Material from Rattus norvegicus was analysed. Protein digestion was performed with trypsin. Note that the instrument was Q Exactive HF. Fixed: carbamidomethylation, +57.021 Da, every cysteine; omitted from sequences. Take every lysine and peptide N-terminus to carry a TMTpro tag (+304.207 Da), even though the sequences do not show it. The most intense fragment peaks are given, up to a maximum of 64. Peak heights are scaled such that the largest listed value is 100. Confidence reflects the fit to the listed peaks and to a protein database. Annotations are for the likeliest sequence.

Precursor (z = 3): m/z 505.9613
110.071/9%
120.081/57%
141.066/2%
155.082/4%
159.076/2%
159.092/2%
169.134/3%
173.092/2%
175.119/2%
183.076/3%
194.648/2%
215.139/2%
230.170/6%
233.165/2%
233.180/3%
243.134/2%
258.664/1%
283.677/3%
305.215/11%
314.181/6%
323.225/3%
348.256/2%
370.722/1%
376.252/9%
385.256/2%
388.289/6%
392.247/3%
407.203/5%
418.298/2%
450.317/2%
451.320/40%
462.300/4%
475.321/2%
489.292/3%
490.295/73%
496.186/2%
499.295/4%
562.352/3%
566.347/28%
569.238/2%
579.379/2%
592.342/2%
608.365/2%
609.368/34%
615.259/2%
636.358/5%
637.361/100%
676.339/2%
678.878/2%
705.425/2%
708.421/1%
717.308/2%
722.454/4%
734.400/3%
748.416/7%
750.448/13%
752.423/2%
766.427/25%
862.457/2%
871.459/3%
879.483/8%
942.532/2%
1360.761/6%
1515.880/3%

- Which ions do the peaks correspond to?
  120.08 = F immonium, 215.14 = internal IE-CO, 243.13 = internal IE, 283.68 = y2²⁺, 305.22 = cleaved tag, 348.26 = a1, 376.25 = b1, 451.32 = y1, 462.30 = a2, 490.30 = b2, 566.35 = y2, 609.37 = a3, 637.36 = b3, 722.45 = a4, 748.42 = y4-H2O, 750.45 = b4, 766.43 = y4, 862.46 = b5-NH3, 879.48 = b5

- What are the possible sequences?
  ANFIEADK
Certainty: 99%

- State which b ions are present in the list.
  b1, b2, b3, b4 and b5.

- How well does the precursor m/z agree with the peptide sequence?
  By calculation the m/z is 505.9603, which means an error of +2.0 ppm.

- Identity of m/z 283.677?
  The peak at m/z 283.677 is assigned to y2²⁺, which represents the last 2 residues (DK), charge 2+.